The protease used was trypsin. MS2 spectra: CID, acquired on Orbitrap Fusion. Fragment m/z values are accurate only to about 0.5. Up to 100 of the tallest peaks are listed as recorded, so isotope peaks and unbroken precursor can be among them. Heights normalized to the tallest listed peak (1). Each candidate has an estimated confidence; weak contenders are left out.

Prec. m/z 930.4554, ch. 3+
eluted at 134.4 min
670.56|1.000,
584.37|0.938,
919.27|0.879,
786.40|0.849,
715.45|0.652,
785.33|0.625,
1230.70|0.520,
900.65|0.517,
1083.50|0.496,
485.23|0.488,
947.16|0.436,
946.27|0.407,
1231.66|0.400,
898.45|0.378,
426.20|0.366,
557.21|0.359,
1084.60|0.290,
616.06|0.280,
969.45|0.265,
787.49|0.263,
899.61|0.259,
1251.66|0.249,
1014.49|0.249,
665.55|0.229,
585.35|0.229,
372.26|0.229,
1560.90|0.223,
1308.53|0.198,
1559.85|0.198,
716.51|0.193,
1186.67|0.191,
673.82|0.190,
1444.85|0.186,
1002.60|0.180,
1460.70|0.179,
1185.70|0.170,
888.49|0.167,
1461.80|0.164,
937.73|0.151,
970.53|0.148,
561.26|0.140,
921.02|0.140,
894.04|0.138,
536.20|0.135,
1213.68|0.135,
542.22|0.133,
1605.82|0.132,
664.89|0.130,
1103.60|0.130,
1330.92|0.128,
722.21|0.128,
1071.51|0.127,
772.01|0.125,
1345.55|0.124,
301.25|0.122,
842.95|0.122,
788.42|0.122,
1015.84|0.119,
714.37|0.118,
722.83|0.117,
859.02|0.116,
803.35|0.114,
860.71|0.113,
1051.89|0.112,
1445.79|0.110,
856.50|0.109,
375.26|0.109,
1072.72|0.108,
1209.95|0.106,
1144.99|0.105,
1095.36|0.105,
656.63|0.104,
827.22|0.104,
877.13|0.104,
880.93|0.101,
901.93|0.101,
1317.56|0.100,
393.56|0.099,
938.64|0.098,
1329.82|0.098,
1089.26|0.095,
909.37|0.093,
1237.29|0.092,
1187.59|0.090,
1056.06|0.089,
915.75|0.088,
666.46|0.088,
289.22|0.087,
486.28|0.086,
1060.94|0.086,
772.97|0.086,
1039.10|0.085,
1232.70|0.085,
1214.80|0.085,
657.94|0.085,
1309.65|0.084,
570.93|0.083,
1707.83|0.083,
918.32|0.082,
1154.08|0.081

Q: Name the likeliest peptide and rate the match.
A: [TMT6plex]-AALVMANNGNC[Carbamidomethyl]DVFNALDLMHNR, 99%

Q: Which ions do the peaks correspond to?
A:
y2: 289.22
b1: 301.25
b2: 372.26
y3: 426.20
b3 or y8^2: 485.23
y9^2: 542.22
y4: 557.21
b4: 584.37
b4 13C: 585.35
y11^2: 665.55
b11^2: 673.82
b5: 715.45
b5 13C: 716.51
y12^2: 722.83
y6: 785.33
b6: 786.40
b6 13C: 787.49
y13^2: 803.35
y15^2: 888.49
y7: 898.45
y7 13C: 899.61
b7: 900.65
b15-H2O^2: 901.93
b16^2: 946.27
y8: 969.45
y8 13C: 970.53
y17^2: 1002.60
b8: 1014.49
b18^2: 1060.94
b9: 1071.51
y9: 1083.50
y9 13C: 1084.60
y19^2: 1103.60
b10: 1185.70
y10: 1230.70
y10 13C: 1231.66
b11: 1345.55
b12: 1460.70
b12 13C: 1461.80
b13: 1559.85
b13 13C: 1560.90

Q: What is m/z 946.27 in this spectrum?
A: The m/z 946.27 peak is b16^2, meaning the first 16 residues (AALVMANNGNCDVFNA), charge 2+.

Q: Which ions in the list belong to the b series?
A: b1, b2, b4, b5, b6, b7, b8, b9, b10, b11, b12, b13, b16 and b18.

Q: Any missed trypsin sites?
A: Missed cleavages: none.